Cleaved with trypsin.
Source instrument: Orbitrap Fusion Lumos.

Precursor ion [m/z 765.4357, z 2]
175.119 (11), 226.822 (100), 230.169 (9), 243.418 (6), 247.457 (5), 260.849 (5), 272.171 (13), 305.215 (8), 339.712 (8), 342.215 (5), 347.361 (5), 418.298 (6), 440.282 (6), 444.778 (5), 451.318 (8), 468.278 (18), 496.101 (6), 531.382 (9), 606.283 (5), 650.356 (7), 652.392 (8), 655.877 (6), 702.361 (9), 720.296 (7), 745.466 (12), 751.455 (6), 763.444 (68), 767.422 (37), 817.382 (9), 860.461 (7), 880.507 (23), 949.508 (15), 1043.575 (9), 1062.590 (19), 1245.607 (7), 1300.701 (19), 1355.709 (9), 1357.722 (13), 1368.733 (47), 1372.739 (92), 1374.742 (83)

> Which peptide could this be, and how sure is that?
[TMTpro]-YLADIYQLAR, 99%

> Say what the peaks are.
y6 763.444; b4 767.422; b5 880.507; y9 1062.590; b1 468.278; y8 949.508; y1 175.119; b6 1043.575; b3 652.392; intact tag 305.215; y7-H2O 860.461; y5 650.356; a1 440.282; y3-NH3 342.215

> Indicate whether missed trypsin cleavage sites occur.
No missed sites.